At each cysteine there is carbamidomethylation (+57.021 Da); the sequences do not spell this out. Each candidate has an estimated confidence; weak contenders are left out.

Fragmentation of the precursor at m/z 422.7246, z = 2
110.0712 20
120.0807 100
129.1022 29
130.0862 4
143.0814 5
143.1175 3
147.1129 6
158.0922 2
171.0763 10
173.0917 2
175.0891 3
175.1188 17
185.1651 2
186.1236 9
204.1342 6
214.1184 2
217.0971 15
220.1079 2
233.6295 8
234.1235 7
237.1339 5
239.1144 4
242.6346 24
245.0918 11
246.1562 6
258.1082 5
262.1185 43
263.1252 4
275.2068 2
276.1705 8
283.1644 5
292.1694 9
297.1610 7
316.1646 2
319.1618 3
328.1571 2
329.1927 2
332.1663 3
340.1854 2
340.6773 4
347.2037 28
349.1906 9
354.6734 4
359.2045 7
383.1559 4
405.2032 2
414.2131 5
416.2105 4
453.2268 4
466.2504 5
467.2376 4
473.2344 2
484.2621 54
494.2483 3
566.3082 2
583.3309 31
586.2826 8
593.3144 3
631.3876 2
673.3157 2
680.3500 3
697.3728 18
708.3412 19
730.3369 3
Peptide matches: {"FNVHTAR": "99%"}
PTMs: none
Molecular formula: C37H57N13O10
Error: -0.6 ppm
Share of listed intensity explained: 70%
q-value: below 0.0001
Residues the ladder does not order: none
Fragment matches:
175.12 y1
246.16 y2
347.20 y3
484.26 y4
242.63 y4++
583.33 y5
292.17 y5++
697.37 y6
349.19 y6++
262.12 b2
158.09 y1-NH3
329.19 y3-H2O
466.25 y4-H2O
467.24 y4-NH3
233.63 y4-H2O++
566.31 y5-NH3
283.16 y5-H2O++
680.35 y6-NH3
340.19 y6-H2O++
340.68 y6-NH3++
245.09 b2-NH3
234.12 a2
414.21 prec-NH3++
173.09 int. TA
186.12 int. NV-CO
214.12 int. NV
237.13 int. VH
239.11 int. HT
110.07 H immonium
120.08 F immonium

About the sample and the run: Proteolysis was carried out with trypsin. Spectra from Orbitrap Exploris 480.